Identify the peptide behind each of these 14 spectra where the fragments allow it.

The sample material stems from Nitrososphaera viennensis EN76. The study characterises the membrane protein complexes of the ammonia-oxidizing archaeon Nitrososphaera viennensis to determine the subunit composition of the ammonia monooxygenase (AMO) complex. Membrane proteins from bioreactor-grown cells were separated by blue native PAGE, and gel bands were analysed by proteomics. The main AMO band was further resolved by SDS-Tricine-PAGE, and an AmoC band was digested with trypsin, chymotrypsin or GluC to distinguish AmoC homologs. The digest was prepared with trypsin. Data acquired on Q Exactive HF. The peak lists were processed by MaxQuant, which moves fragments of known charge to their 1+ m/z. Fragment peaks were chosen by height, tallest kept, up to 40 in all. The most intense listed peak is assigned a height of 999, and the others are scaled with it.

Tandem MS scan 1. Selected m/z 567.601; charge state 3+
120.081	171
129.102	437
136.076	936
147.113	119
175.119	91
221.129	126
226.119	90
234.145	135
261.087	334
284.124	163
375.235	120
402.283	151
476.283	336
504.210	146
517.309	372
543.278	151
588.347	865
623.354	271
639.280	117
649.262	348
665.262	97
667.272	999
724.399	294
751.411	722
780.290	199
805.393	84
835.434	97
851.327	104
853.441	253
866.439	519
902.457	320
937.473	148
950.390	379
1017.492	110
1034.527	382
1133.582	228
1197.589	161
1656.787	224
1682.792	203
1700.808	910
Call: YN(-nh3)DKYPADYADRVK [70%]
Annotation: 147.113 y1 +K; 402.283 y3 +RV; 517.309 y4 +D; 588.347 y5 +A; 751.411 y6 +Y; 866.439 y7 +D; 937.473 y8 +A; 1034.527 y9 +P; 1197.589 y10 +Y; 261.087 b2 +YN(-nh3); 504.210 b4 +DK; 667.272 b5 +Y; 950.390 b8 +PAD; 129.102 y1-H2O; 1017.492 y9-NH3; 649.262 b5-H2O; 639.280 a5; 284.124 PAD internal; 136.076 immonium Y

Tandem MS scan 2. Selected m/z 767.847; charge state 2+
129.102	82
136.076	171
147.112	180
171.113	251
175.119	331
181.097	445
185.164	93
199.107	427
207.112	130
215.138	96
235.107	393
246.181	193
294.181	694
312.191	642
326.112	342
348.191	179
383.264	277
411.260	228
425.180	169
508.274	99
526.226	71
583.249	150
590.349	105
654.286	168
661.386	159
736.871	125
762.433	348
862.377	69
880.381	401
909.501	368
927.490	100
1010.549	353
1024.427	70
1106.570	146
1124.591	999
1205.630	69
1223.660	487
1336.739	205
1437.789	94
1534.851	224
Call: YALYGSPEAGTVC(triox)R [90%]
From protein: DUF432 domain-containing protein (NVIE_000120, A0A060HBN5)
Location: 157-170
Annotation: 175.119 y1 +R; 326.112 y2 +C(triox); 425.180 y3 +V; 526.226 y4 +T; 583.249 y5 +G; 654.286 y6 +A; 880.381 y8 +PE; 1024.427 y10 +GS; 235.107 b2 +YA; 348.191 b3 +L; 862.377 y8-H2O; 207.112 a2; 136.076 immonium Y

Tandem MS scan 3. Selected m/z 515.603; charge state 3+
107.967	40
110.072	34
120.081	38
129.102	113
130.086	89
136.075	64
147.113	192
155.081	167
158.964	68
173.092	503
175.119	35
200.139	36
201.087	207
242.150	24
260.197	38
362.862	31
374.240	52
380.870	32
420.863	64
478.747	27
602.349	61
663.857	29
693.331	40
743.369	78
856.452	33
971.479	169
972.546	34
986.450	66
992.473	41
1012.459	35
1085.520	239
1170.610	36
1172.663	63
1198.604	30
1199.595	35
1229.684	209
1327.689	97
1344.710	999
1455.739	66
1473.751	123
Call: AEN(deam)GSLRVDLDNIK [90%]
From protein: Archaeal thermosome (ths5, A0A060HJE7)
Location: 193-206
Annotation: 147.113 y1 +K; 260.197 y2 +I; 374.240 y3 +N; 602.349 y5 +LD; 972.546 y8 +RVD; 1172.663 y10 +SL; 1229.684 y11 +G; 1344.710 y12 +N(deam); 1473.751 y13 +E; 201.087 b2 +AE; 129.102 y1-H2O; 130.086 y1-NH3; 1327.689 y12-NH3; 663.857 y12-H2O++; 1455.739 y13-H2O; 173.092 a2

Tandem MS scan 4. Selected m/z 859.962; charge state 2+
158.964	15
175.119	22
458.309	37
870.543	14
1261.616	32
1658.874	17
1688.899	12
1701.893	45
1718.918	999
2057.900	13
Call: KLGSPQLGNTQDVALR plus a sodium ion in place of a proton (+21.982 Da), site not determined [40%]
Annotation: 175.119 y1 +R; 458.309 y4 +VAL; 1261.616 b12; 1718.918 precursor

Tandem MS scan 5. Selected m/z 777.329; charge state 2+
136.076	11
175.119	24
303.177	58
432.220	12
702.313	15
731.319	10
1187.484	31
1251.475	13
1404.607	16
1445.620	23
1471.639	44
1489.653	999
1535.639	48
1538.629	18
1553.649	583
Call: YQSTLSGSM(ox)EEQR with a sodium ion in place of a proton (+21.982 Da) (unlocalised) [35%]
Annotation: 175.119 y1 +R; 303.177 y2 +Q; 432.220 y3 +E; 1251.475 b11; 1187.484 b11-CH4SO; 1553.649 precursor; 136.076 immonium Y

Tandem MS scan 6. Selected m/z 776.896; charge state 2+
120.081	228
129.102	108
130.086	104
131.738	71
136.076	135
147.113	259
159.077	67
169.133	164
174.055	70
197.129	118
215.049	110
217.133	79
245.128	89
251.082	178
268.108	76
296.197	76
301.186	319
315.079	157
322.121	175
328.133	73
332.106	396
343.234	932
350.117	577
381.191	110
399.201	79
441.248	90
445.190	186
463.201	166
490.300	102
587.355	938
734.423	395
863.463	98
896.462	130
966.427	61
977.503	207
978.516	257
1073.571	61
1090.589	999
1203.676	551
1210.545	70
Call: M(diox)WILNEFPFPVK [45%] or MW(diox)ILNEFPFPVK [45%]
From protein: Uncharacterized protein (NVIE_027290, A0A060HPE4)
Location: 279-290
Annotation under the best match: 147.113 y1 +K; 343.234 y3 +PV; 490.300 y4 +F; 587.355 y5 +P; 734.423 y6 +F; 863.463 y7 +E; 977.503 y8 +N; 1090.589 y9 +L; 1203.676 y10 +I; 350.117 b2 +M(diox)W; 463.201 b3 +I; 129.102 y1-H2O; 130.086 y1-NH3; 1073.571 y9-NH3; 332.106 b2-H2O; 445.190 b3-H2O; 322.121 a2; 169.133 PV-CO internal; 197.129 PV internal; 217.133 FP-CO internal; 245.128 FP internal; 441.248 PFPV internal; 120.081 immonium F

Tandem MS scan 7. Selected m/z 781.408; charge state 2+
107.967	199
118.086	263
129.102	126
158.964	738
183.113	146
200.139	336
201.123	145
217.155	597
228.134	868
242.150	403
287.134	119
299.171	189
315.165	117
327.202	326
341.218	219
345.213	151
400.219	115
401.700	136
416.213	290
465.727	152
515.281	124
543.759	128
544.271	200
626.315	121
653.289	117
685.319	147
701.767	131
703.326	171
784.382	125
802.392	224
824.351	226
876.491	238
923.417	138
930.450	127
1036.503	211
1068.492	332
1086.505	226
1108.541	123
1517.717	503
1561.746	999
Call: INATSESVQSSIQVV [99%]
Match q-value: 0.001
From protein: Uncharacterized protein (NVIE_028080, A0A060HKP0)
Location: 419-433
Annotation: 118.086 y1 +V; 217.155 y2 +V; 345.213 y3 +Q; 228.134 b2 +IN; 299.171 b3 +A; 400.219 b4 +T; 703.326 b7 +SES; 802.392 b8 +V; 930.450 b9 +Q; 327.202 y3-H2O; 685.319 b7-H2O; 784.382 b8-H2O; 1086.505 b11-H2O; 200.139 a2; 287.134 NAT internal; 315.165 SVQ internal; 341.218 IQV internal; 416.213 QSSI internal

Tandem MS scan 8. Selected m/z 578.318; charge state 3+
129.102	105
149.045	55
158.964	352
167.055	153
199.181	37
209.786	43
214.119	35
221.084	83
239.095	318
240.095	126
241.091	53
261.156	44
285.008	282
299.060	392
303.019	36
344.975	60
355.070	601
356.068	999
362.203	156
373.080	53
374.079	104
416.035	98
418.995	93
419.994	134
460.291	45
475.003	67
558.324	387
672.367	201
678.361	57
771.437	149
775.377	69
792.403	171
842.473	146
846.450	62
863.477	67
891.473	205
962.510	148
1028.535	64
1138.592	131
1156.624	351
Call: KLFAW(diox)NVAVNPVTNK [90%]
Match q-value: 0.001
From protein: 40-residue YVTN family beta-propeller repeat protein (NVIE_012200, A0A060HIV7)
Location: 327-341
Annotation: 261.156 y2 +NK; 362.203 y3 +T; 558.324 y5 +PV; 672.367 y6 +N; 771.437 y7 +V; 842.473 y8 +A; 460.291 b4; 678.361 b5 +W(diox); 792.403 b6 +N; 891.473 b7 +V; 962.510 b8 +A; 129.102 y1-H2O; 775.377 b6-NH3; 863.477 a7

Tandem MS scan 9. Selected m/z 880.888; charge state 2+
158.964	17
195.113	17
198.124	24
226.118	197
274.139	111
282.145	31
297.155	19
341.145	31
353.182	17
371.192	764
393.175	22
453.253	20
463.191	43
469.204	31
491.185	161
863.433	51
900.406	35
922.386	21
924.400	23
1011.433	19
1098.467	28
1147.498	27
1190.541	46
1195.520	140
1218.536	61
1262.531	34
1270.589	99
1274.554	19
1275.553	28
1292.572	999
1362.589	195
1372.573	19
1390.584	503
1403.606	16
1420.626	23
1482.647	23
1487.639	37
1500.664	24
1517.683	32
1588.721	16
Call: none found

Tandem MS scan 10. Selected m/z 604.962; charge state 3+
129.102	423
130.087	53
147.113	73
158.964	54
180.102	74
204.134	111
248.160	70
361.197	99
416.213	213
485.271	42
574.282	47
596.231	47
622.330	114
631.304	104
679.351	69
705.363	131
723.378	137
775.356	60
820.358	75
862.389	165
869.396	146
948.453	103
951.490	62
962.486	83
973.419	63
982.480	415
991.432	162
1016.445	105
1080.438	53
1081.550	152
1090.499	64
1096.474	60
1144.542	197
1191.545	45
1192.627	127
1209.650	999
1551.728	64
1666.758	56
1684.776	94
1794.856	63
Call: TRDPM(ox)LTLQDRDLGK and a potassium ion in place of a proton (+37.956 Da), position not fixed by the fragments [40%]
Annotation: 147.113 y1 +K; 204.134 y2 +G; 869.396 y7; 982.480 y8 +L; 416.213 b7++; 1666.758 b14; 129.102 y1-H2O; 130.087 y1-NH3

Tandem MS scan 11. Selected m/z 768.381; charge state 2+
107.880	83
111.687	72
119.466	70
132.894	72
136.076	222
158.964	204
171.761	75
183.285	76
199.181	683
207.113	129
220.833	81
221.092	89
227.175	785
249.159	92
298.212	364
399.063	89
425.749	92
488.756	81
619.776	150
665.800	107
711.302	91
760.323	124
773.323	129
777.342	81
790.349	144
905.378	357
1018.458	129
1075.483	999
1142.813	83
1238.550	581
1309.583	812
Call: ILAYGIDW(diox)FSYR [70%]
Annotation: 790.349 y5; 905.378 y6 +D; 1018.458 y7 +I; 1075.483 y8 +G; 1238.550 y9 +Y; 619.776 y9++; 1309.583 y10 +A; 227.175 b2 +IL; 298.212 b3 +A; 773.323 y5-NH3; 199.181 a2; 221.092 YG internal; 136.076 immonium Y

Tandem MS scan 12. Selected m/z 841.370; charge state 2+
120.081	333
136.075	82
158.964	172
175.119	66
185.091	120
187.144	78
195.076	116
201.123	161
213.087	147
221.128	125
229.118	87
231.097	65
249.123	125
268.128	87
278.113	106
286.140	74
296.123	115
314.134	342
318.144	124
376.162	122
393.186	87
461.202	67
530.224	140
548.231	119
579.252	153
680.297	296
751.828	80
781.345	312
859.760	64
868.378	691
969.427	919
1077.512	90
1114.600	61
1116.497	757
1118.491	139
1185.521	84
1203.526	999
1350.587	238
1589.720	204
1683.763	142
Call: ETTFSFTSTTGEW(diox)R [90%]
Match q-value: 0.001
From protein: PEFG-CTERM sorting domain-containing protein (NVIE_013530, A0A060HPV9)
Location: 116-129
Annotation: 175.119 y1 +R; 393.186 y2 +W(diox); 579.252 y4 +GE; 680.297 y5 +T; 781.345 y6 +T; 868.378 y7 +S; 969.427 y8 +T; 1116.497 y9 +F; 1203.526 y10 +S; 1350.587 y11 +F; 231.097 b2 +ET; 376.162 y2-NH3; 1185.521 y10-H2O; 213.087 b2-H2O; 314.134 b3-H2O; 461.202 b4-H2O; 548.231 b5-H2O; 221.128 TF-CO internal; 249.123 TF internal; 120.081 immonium F

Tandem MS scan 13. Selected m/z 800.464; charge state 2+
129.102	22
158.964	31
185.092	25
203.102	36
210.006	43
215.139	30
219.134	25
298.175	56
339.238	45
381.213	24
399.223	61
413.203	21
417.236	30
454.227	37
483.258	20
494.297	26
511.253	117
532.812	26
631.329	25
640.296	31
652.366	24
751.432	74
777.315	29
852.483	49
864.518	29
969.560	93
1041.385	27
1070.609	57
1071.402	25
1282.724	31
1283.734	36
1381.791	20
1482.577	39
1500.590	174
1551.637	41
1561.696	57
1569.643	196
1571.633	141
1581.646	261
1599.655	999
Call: TTLTLTPLKPTDVLS [90%]
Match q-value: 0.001
From protein: Uncharacterized protein (NVIE_016740, A0A060HS03)
Location: 904-918
Annotation: 219.134 y2 +LS; 631.329 y6; 969.560 y9 +PLK; 1070.609 y10 +T; 203.102 b2 +TT; 417.236 b4 +LT; 1282.724 b12; 1381.791 b13 +V; 185.092 b2-H2O; 298.175 b3-H2O; 399.223 b4-H2O; 1283.734 b12 M+1

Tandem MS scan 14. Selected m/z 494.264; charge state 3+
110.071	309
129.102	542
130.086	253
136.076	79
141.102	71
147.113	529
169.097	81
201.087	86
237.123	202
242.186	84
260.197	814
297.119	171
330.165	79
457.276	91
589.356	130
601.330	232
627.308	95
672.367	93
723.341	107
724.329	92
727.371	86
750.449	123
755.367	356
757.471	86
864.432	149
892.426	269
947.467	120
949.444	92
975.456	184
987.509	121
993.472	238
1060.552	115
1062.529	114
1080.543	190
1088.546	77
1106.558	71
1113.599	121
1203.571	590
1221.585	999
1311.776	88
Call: (+26)-DSLREQHTLDIK [90%]
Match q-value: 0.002
From protein: CARDB domain-containing protein (NVIE_028570, A0A060HUM0)
Location: 497-508
Annotation: 147.113 y1 +K; 260.197 y2 +I; 589.356 y5 +TLD; 627.308 b5; 755.367 b6 +Q; 892.426 b7 +H; 993.472 b8 +T; 1106.558 b9 +L; 1221.585 b10 +D; 129.102 y1-H2O; 130.086 y1-NH3; 242.186 y2-H2O; 975.456 b8-H2O; 1088.546 b9-H2O; 1203.571 b10-H2O; 201.087 a2; 727.371 a6; 864.432 a7; 330.165 TLD internal; 110.071 immonium H